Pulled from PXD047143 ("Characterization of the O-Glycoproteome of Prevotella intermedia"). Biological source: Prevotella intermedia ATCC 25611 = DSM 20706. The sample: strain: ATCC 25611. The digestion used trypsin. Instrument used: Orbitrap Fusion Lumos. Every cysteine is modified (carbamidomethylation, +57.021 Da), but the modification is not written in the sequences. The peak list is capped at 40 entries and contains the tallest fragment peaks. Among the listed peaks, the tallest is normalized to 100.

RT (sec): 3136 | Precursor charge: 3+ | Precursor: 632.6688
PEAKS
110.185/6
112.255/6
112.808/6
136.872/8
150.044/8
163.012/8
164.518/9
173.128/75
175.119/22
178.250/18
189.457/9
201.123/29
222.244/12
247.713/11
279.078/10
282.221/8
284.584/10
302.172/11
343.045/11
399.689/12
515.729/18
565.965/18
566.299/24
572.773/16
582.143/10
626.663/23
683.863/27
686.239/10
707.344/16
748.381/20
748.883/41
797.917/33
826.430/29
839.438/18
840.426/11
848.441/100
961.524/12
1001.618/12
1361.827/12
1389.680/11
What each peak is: 173.128: a2, 175.119: y1, 201.123: b2, 302.172: b3, 565.965: y16³⁺, 566.299: y16³⁺ M+1, 626.663: prec-H2O³⁺, 748.381: y14²⁺, 797.917: y15²⁺, 839.438: y16-H2O²⁺, 848.441: y16²⁺, 1001.618: y9
Call: SLTVEGGVNYLAGLPLVR + a calcium ion in place of two protons (+37.947 Da) (site open)
P(correct): 25%
Could also be: -
Measured neutral mass: 1894.985 Da